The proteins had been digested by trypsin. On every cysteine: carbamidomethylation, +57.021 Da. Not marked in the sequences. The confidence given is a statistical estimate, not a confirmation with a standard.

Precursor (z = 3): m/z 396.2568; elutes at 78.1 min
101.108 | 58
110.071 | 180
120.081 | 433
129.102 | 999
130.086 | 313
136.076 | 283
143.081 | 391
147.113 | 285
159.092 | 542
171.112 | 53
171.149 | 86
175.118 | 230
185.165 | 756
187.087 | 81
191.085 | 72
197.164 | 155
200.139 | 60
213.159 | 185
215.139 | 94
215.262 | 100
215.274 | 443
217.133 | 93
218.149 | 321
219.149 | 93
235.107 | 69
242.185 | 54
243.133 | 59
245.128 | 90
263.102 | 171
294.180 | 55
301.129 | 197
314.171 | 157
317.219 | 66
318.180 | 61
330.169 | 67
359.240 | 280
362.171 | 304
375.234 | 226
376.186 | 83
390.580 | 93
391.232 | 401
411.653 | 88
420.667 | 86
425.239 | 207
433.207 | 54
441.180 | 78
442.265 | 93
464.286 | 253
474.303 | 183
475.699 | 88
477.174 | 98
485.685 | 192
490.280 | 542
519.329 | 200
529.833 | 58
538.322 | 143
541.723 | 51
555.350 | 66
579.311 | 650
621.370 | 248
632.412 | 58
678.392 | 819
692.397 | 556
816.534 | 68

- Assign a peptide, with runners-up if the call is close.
  1. KIEAIIKPFK (99%)

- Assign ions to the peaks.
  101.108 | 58 [a1+]
110.071 | 180 [?]
120.081 | 433 [imm. F]
129.102 | 999 [y1-H2O+]
130.086 | 313 [y1-NH3+]
136.076 | 283 [?]
143.081 | 391 [?]
147.113 | 285 [y1+]
159.092 | 542 [?]
171.112 | 53 [?]
171.149 | 86 [?]
175.118 | 230 [?]
185.165 | 756 [?]
187.087 | 81 [?]
191.085 | 72 [?]
197.164 | 155 [?]
200.139 | 60 [?]
213.159 | 185 [?]
215.139 | 94 [?]
215.262 | 100 [?]
215.274 | 443 [?]
217.133 | 93 [?]
218.149 | 321 [?]
219.149 | 93 [?]
235.107 | 69 [?]
242.185 | 54 [b2+]
243.133 | 59 [?]
245.128 | 90 [?]
263.102 | 171 [?]
294.180 | 55 [y2+]
301.129 | 197 [?]
314.171 | 157 [int(IEA)]
317.219 | 66 [?]
318.180 | 61 [?]
330.169 | 67 [?]
359.240 | 280 [?]
362.171 | 304 [?]
375.234 | 226 [?]
376.186 | 83 [?]
390.580 | 93 [prec-NH3+++]
391.232 | 401 [y3+]
411.653 | 88 [?]
420.667 | 86 [?]
425.239 | 207 [b4-NH3+]
433.207 | 54 [?]
441.180 | 78 [?]
442.265 | 93 [b4+]
464.286 | 253 [y8-H2O++]
474.303 | 183 [?]
475.699 | 88 [?]
477.174 | 98 [?]
485.685 | 192 [?]
490.280 | 542 [?]
519.329 | 200 [y4+]
529.833 | 58 [y9++]
538.322 | 143 [b5-NH3+]
541.723 | 51 [?]
555.350 | 66 [b5+]
579.311 | 650 [?]
621.370 | 248 [?]
632.412 | 58 [y5+]
678.392 | 819 [?]
692.397 | 556 [?]
816.534 | 68 [y7+]